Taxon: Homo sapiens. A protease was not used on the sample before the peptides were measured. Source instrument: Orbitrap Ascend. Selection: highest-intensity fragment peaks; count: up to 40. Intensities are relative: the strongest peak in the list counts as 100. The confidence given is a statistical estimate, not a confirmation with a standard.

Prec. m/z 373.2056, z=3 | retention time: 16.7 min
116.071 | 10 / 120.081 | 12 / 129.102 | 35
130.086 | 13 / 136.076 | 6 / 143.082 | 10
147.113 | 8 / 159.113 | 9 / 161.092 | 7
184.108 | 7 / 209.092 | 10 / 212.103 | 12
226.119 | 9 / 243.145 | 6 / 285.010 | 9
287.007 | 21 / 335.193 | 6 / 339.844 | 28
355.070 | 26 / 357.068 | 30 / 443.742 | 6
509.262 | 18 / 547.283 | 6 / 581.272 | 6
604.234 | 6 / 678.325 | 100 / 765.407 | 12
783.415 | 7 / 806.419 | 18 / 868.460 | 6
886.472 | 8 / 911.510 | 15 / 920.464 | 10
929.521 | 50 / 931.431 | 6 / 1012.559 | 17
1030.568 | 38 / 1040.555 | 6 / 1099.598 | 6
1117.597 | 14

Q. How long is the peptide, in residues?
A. It has 9 residues.

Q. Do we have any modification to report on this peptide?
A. No, nothing to report.

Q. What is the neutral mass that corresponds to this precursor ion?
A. 1116.595 Da, calculated as (m/z − 1.00728) × 3.

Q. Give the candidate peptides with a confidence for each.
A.
* STYRKFSTK (almost certain)

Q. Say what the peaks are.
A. 116.071 -> y2-NH3^2+ | 120.081 -> imm. F | 129.102 -> y1-H2O | 130.086 -> y1-NH3 | 136.076 -> imm. Y | 147.113 -> y1 | 161.092 -> a2 | 335.193 -> y3 | 765.407 -> b6-H2O | 783.415 -> b6 | 911.510 -> y7-H2O | 929.521 -> y7 | 1012.559 -> y8-H2O | 1030.568 -> y8 | 1117.597 -> parent

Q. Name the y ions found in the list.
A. y1, y3, y7 and y8.

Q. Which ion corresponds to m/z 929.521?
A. You are looking at y7 at m/z 929.521, which corresponds to the last 7 residues (YRKFSTK), charge 1+.

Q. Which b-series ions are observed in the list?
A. b6.